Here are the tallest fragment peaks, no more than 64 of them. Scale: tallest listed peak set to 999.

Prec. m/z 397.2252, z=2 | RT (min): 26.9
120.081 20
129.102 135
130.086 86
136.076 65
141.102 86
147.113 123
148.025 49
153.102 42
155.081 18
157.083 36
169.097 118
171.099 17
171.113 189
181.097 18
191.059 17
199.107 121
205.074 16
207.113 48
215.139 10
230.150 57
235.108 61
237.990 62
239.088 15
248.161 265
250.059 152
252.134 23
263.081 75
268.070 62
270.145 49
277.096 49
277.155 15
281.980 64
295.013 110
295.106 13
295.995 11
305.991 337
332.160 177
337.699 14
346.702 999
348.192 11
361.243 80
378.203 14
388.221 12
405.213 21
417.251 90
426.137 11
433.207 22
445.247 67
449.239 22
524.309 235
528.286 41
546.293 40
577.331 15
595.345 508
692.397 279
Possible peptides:
#1 TPAYITK [secure, 99%]
Elemental formula: C37H60N8O11; Theoretical neutral mass: 792.4382 Da; Explained intensity: 76%; Backbone bonds with an ion: 6 of 6; From protein: Sentrin-specific protease 8 (SENP8, Q96LD8); Organism: Homo sapiens
Fragment ions: y1-H2O+ (129.102); y1-NH3+ (130.086); imm(Y) (136.076); internal PA-CO (141.102); y1+ (147.113); internal PA (169.097); a2+ (171.113); b2-H2O+ (181.097); b2+ (199.107); internal AY-CO (207.113); internal IT (215.139); y2-H2O+ (230.150); internal AY (235.108); y2+ (248.161); b3-H2O+ (252.134); b3+ (270.145); internal YI (277.155); internal PAY (332.160); y6-H2O++ (337.699); y6++ (346.702); internal AYI (348.192); y3+ (361.243); internal YIT (378.203); prec-H2O++ (388.221); a4+ (405.213); b4+ (433.207); internal PAYI (445.247); internal AYIT (449.239); y4+ (524.309); b5-H2O+ (528.286); b5+ (546.293); y5-H2O+ (577.331); y5+ (595.345); y6+ (692.397)

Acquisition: Source organism: Homo sapiens. Fragmentation method: HCD.